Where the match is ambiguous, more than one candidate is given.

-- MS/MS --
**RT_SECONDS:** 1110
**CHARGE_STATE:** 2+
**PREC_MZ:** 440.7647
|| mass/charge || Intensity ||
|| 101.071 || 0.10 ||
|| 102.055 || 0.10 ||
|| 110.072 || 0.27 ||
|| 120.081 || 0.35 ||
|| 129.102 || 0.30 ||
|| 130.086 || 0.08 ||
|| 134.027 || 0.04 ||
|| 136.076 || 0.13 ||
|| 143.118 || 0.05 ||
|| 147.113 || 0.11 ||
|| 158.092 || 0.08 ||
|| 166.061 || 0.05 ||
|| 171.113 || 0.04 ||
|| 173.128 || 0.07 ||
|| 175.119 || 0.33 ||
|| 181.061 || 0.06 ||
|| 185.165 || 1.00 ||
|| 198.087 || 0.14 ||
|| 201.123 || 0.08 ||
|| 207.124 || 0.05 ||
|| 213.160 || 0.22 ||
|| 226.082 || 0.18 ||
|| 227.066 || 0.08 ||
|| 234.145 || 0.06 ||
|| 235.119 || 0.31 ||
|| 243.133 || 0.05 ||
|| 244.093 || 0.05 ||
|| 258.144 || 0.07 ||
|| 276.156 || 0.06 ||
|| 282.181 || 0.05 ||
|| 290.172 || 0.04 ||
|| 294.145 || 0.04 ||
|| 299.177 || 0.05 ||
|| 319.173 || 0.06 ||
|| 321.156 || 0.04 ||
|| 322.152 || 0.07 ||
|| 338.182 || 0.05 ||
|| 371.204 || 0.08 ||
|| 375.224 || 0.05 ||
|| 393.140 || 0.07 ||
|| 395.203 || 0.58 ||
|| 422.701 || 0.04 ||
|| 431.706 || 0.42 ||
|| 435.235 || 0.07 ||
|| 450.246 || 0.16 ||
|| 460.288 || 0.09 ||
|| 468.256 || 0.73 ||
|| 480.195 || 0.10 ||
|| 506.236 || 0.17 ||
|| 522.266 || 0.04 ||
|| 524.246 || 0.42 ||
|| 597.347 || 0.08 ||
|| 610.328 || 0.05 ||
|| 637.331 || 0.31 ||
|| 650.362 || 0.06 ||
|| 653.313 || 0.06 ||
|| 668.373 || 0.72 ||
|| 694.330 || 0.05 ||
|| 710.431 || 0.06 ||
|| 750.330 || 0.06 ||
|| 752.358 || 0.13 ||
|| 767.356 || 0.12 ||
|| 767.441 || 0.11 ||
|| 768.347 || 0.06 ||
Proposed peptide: LVSLPHSK (prob. 99%)
Mods: none
Molecular formula: C40H69N11O11
Calculated mass: 879.5178 Da
Precursor mass error: -3.4 ppm
Bond coverage: 6 of 7
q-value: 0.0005
Precursor neutral mass: 879.515 Da
Annotated peaks: [(147.113, "y1+"), (234.145, "y2+"), (371.204, "y3+"), (468.256, "y4+"), (668.373, "y6+"), (767.441, "y7+"), (213.160, "b2+"), (129.102, "y1-H2O+"), (130.086, "y1-NH3+"), (450.246, "y4-H2O+"), (650.362, "y6-H2O+"), (282.181, "b3-H2O+"), (185.165, "a2+"), (322.152, "internal-PHS"), (435.235, "internal-SLPH"), (110.072, "immonium H")]

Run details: Cleaved with trypsin. The instrument was Q Exactive HF-X.